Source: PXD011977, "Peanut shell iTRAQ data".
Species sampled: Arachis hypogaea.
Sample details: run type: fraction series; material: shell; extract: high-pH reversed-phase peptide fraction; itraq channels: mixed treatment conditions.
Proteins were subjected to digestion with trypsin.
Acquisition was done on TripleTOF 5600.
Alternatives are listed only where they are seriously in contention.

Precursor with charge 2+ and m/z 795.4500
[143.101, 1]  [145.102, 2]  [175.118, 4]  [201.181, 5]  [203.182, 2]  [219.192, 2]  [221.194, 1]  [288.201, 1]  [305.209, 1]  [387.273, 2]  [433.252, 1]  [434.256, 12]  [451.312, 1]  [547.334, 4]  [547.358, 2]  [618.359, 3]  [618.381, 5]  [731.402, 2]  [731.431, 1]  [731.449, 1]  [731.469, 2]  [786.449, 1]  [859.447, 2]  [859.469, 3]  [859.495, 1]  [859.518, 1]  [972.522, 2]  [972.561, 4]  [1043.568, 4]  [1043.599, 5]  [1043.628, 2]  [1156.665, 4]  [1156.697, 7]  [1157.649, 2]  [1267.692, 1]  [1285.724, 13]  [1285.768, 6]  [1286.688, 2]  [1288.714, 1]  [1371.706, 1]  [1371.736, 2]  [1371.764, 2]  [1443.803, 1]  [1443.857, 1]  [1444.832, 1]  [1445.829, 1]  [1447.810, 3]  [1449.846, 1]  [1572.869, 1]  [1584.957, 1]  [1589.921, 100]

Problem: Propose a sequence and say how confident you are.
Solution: [+304.2054]-ELAIQNTEVLR
Confidence: 99%
Alternative assignments: none found

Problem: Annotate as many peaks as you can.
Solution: {"1589.921": "parent", "434.256": "b1", "618.381": "b3", "1043.599": "y9", "175.118": "y1", "547.334": "b2", "1156.665": "y10", "972.561": "y8", "859.469": "y7", "387.273": "y3", "731.402": "y6", "731.469": "b4", "859.518": "b5", "786.449": "parent-H2O++", "288.201": "y2"}

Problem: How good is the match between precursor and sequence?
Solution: Calculated m/z: 795.4618; error: -14.9 ppm.

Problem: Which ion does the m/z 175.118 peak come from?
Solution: The peak at m/z 175.118 is y1: the last residue (R), charge 1+.